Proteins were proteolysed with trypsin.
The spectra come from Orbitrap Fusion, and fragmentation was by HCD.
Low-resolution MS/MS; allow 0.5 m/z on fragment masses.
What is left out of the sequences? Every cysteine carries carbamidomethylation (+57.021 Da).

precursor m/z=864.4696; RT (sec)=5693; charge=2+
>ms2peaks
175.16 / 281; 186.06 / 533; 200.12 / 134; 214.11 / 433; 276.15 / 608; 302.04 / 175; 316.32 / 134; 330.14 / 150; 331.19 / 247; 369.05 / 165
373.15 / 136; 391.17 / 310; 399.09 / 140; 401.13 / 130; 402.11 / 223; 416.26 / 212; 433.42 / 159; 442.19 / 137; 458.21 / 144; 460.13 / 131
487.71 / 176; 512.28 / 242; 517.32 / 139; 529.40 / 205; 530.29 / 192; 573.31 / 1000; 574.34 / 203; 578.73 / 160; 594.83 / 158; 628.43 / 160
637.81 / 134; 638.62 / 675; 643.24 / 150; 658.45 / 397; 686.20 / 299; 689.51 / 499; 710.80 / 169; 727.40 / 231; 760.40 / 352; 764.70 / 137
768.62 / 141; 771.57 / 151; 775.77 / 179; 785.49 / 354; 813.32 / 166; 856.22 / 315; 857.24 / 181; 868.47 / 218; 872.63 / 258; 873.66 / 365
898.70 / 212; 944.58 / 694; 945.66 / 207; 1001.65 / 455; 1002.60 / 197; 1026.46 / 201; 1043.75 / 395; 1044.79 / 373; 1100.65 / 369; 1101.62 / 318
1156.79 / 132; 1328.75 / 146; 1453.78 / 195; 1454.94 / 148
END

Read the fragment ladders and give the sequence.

Precursor m/z = 864.4696, charge = 2+, neutral mass = 1726.925 Da.

y ladder, read from the C-terminal end, beginning with water plus a proton (19.018):
y1 175.16: +156.14 = R
y? 331.19: +156.03 = maybe R, or G + V; order not shown
y? 402.11: +70.92 = A
y? 658.45: +256.34 = possibly K/Q + K/Q
y? 771.57: +113.12 = L/I
y? 872.63: +101.06 = T
y? 1001.65: +129.02 = E
y? 1100.65: +99.00 = V
End of the y ladder to MH+: 627.28 = an unassigned stretch

Series: b; read from: N-terminus; start: a proton (1.007):
b2 214.11: +213.10 = maybe G + R, or N + V; order not shown
b4 416.26: +202.15 = maybe A + M, or D + S, or T + T; order not shown
b5 529.40: +113.14 = L/I
b6 628.43: +99.03 = V
b7 727.40: +98.97 = V

What the steps support is (213.10 Da)(202.15 Da)LVVETL(256.34 Da)A(156.03 Da)R; they leave the rest open. Read L as L or I.

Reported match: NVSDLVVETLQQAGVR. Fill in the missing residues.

NV accounts for the 213.10 gap (calc. 213.111).
SD accounts for the 202.15 gap (calc. 202.059).
QQ accounts for the 256.34 gap (calc. 256.117).
GV accounts for the 156.03 gap (calc. 156.090).
The peptide's calculated mass is 1726.921 Da.

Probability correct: 99%
Fragment assignments: {"186.06": "a2", "1001.65": "y9", "214.11": "b2", "658.45": "y6", "1100.65": "y10", "1101.62": "y10 M+1", "175.16": "y1", "872.63": "y8", "331.19": "y3", "512.28": "b5-NH3 or y5-H2O", "727.40": "b7", "402.11": "y4", "416.26": "b4", "529.40": "b5", "1002.60": "y9 M+1", "628.43": "b6", "771.57": "y7", "399.09": "b4-NH3"}